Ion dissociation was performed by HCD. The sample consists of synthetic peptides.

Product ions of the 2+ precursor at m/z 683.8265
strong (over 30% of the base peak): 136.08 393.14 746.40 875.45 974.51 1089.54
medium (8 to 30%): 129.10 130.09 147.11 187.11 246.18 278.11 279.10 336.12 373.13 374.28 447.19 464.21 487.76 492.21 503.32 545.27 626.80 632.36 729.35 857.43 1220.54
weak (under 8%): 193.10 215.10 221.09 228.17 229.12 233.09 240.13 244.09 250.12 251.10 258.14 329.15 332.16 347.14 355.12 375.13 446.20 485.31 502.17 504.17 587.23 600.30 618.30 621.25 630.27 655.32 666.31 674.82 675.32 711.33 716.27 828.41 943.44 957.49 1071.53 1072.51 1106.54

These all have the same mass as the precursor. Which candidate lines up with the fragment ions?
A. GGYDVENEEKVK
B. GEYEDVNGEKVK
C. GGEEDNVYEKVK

Best fit: A

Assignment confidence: 0.99
Peak labels: imm. Y (136.08), y7 (875.45), b4 (393.14), y9 (1089.54), y8 (974.51), y6 (746.40), int. YD (279.10), b3 (278.11), a5 (464.21), y1 (147.11), y10(2+) (626.80), y9(2+) (545.27), y7-18 (857.43), y1-18 (129.10), y3 (374.28), y4 (503.32), y2 (246.18), int. GYD (336.12), y8(2+) (487.76), b5 (492.21), y5 (632.36), int. DV-28 (187.11), y1-17 (130.09), b11 (1220.54), int. ENE (373.13), y9-17 (1072.51), parent-17(2+) (675.32), int. EN (244.09), int. DV (215.10), int. GY-28 (193.10), int. ENEE (502.17), y11(2+) (655.32), parent-18(2+) (674.82), y4-18 (485.31), y9-18 (1071.53), int. EK-18 (240.13), b4-18 (375.13), int. GY (221.09), y2-18 (228.17), y8-17 (957.49), b6 (621.25), a3 (250.12), int. ENE-18 (355.12), int. VE (229.12), int. YD-28 (251.10), int. EK (258.14)